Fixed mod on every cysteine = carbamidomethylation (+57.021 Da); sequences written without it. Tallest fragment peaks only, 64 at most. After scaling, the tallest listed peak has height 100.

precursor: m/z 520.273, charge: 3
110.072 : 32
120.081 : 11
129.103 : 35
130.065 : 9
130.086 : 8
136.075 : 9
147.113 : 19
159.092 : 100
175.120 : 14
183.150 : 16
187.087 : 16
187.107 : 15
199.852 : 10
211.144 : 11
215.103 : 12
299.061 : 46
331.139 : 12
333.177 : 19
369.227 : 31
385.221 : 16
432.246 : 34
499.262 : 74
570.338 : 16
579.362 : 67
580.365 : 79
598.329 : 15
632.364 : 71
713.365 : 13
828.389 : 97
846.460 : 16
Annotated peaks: y1 +K = 147.113; y3 +GQ(deam) = 333.177; y4 +V = 432.246; y6 +LS = 632.364; y8 +DV = 846.460; b3 +RVE = 385.221; b4 +N = 499.262; b5 +V = 598.329; b6 +D = 713.365; b7 +D = 828.389; y1-H2O = 129.103; y1-NH3 = 130.086; b2-NH3++ = 120.081; a5 = 570.338; internal SV = 187.107; internal VD = 215.103
Interpretation: RVENVDDVLSVGQ(deam)K 98%
Mods: deamidation on Q13
Chemical formula: C65H111N19O25
Share of listed intensity explained: 51%
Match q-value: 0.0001
Measured neutral mass: 1557.797 Da

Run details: The sample was prepared from Microbacterium sp. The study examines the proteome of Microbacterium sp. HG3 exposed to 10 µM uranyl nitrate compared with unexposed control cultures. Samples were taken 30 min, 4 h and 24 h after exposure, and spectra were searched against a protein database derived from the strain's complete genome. The sample: strain: HG3. The peptides come from proteins digested with trypsin. Measured on Q Exactive HF.